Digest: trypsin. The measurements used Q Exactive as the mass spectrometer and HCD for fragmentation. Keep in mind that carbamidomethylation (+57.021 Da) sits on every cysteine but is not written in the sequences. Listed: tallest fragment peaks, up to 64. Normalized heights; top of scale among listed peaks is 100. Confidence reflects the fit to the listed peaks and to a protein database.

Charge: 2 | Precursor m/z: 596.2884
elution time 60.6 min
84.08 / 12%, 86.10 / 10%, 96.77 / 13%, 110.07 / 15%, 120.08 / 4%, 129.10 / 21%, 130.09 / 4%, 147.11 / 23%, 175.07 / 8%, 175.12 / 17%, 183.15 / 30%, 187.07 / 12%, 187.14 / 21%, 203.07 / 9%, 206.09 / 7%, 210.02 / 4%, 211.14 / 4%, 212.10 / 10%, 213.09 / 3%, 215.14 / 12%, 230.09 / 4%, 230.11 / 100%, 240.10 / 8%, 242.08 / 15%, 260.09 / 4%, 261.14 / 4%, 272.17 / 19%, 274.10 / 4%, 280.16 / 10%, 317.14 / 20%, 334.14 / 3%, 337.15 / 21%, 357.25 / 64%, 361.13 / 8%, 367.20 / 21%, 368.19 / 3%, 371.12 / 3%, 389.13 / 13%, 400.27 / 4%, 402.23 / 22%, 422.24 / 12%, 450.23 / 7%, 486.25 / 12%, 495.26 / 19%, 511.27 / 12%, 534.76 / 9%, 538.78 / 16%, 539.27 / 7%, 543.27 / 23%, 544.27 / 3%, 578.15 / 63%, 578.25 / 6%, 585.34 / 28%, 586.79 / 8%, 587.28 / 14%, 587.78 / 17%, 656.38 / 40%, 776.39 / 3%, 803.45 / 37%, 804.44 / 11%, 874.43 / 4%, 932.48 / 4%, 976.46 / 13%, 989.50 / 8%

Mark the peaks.
| m/z | ion |
|---|---|
| 84.08 | imm K-NH3 |
| 120.08 | imm F |
| 175.07 | a2 |
| 175.12 | y1 |
| 203.07 | b2 |
| 242.08 | b3-H2O |
| 260.09 | b3 |
| 272.17 | y2 |
| 274.10 | internal SGE |
| 334.14 | internal GEF |
| 361.13 | a4 |
| 371.12 | b4-H2O |
| 389.13 | b4 |
| 400.27 | y3 |
| 402.23 | y7^2 |
| 486.25 | y9-H2O^2 |
| 495.26 | y9^2 |
| 538.78 | y10^2 |
| 585.34 | y5 |
| 587.28 | parent-H2O^2 |
| 587.78 | parent-NH3^2 |
| 656.38 | y6 |
| 803.45 | y7 |
| 932.48 | y8 |
| 989.50 | y9 |

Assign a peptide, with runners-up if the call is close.
DSGEFAGQKPR
Confidence: 99%

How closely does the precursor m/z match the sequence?
We calculate m/z 596.2913, so the error is -4.8 ppm.

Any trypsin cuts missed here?
The peptide contains none.